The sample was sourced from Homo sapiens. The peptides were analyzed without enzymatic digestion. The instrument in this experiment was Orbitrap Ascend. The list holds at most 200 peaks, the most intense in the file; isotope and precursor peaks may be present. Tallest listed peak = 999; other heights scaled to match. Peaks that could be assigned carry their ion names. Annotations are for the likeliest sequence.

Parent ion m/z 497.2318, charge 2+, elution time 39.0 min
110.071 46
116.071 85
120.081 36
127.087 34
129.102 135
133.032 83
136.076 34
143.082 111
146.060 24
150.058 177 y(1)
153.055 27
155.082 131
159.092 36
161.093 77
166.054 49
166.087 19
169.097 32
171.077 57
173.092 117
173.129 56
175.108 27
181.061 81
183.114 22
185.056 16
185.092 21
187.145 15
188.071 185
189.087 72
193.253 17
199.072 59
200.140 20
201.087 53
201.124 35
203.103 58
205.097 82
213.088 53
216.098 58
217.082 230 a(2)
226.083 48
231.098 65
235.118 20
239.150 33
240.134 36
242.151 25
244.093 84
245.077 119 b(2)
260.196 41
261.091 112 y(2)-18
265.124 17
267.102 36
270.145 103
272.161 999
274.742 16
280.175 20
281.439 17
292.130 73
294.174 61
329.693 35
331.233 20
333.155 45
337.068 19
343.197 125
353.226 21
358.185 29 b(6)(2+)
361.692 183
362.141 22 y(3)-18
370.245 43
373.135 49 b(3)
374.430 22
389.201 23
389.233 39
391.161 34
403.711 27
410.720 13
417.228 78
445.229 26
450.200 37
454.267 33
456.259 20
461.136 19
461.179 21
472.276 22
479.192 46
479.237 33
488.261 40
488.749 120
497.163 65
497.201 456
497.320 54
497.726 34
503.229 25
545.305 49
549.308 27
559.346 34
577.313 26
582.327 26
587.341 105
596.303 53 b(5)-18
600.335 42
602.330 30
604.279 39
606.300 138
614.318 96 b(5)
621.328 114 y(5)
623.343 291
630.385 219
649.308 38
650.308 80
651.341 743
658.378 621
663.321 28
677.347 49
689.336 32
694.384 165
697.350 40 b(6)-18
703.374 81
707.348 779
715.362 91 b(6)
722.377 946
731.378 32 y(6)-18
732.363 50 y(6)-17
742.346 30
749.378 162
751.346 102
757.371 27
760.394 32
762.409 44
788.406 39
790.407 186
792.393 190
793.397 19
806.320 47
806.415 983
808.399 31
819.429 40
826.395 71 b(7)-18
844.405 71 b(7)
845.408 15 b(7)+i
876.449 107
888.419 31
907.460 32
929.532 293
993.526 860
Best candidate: DEQKITEM (90%)
Elemental formula: C40H68N10O17S
Backbone bonds with an ion: 5 of 7
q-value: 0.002
From protein: Lipopolysaccharide-responsive and beige-like anchor protein (LRBA, P50851)
Protein positions: 882-889
Protein's organism: Homo sapiens
Precursor neutral mass: 992.449 Da
Order not fixed by the main ion series: D1-E2, K4-I5
Probable co-eluting peptide: NEFTTHVM[Oxidation], charge 2, m/z 497.72; its peaks: y(1) 166.05, b(2) 244.09, y(2) 265.12, b(3) 391.16, y(4) 503.23, y(5) 604.28, y(6) 751.35